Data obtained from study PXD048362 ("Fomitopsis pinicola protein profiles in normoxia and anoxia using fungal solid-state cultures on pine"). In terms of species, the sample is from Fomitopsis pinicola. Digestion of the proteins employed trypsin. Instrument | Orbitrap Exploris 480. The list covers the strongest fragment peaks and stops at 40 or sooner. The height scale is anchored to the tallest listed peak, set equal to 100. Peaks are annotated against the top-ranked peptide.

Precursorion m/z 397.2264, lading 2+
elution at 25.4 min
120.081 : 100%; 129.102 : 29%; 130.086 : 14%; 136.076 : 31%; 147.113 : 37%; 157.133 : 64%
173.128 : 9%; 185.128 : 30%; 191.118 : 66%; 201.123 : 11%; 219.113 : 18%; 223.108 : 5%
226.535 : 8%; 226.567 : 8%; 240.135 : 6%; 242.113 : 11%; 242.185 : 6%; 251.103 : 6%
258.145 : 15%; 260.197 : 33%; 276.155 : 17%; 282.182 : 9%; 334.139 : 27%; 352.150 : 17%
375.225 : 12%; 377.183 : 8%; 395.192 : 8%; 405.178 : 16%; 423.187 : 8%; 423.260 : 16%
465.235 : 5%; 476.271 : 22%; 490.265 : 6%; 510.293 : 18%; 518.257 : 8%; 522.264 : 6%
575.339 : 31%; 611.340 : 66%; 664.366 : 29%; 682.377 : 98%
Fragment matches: 120.081 is F immonium; 129.102 is y1-H2O; 130.086 is y1-NH3; 147.113 is y1; 191.118 is a2; 219.113 is b2; 258.145 is y2-H2O; 276.155 is y2; 375.225 is y3; 476.271 is y4; 575.339 is y5
Peptide: AFVTVEK
Confidence: confident
Modified residues: none
Molecular formula: C37H60N8O11
Theoretical neutral mass: 792.4382 Da
Mass error: +0.1 ppm
Explained intensity: 39%
Backbone bonds with an ion: 5 of 6
Protein match: Uricase (FOMPIDRAFT_1026455, S8EVI9)
Position in protein: 101-107
Neutral mass: 792.438 Da
Order taken from the database: A1-F2